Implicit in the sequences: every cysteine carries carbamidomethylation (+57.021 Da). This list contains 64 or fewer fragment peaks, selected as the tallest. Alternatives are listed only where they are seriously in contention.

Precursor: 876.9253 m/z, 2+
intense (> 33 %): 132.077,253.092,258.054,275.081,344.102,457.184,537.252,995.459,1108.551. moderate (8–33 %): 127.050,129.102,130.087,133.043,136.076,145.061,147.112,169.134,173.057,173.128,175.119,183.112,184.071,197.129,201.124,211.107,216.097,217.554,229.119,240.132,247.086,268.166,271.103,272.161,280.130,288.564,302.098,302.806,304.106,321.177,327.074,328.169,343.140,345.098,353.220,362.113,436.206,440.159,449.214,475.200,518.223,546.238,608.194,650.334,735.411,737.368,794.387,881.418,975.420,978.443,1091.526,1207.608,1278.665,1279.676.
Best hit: NCSLAVLNSGSLTDSSK
Reliability: 99%
Mods: only the fixed ones
Monoisotopic mass: 1751.8360 Da
Mass error: +0.0 ppm
Matched intensity: 60%
Backbone bonds with an ion: 14 of 16
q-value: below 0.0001
Marked peaks:
275.081: b2+
344.102: b3-H2O+
537.252: y5+
1108.551: y11+
995.459: y10+
457.184: b4-H2O+
258.054: b2-NH3+
881.418: y9+
794.387: y8+
362.113: b3+
201.124: int(SL)
321.177: y3+
436.206: y4+
1207.608: y12+
129.102: y1-H2O+
650.334: y6+
173.128: int(SL-CO)
272.161: int(SLA)
546.238: b5+
147.112: y1+
737.368: y7+
133.043: imm(C(cam))
1279.676: y13+ 13C
978.443: y10-NH3+
247.086: a2+
127.050: int(SG-H2O)
1091.526: y11-NH3+
183.112: int(SL-H2O)
475.200: b4+
130.087: y1-NH3+
1278.665: y13+
145.061: int(SG)

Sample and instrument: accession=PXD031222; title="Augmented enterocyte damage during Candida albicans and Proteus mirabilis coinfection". Species listed for the study: Candida albicans and Proteus mirabilis HI4320. Recorded for this sample: strain: HI4320; medium: KBM cell culture medium; treatment: none (unconditioned medium); time: 5 h. The peptides result from digestion with trypsin. Acquired on Q Exactive HF.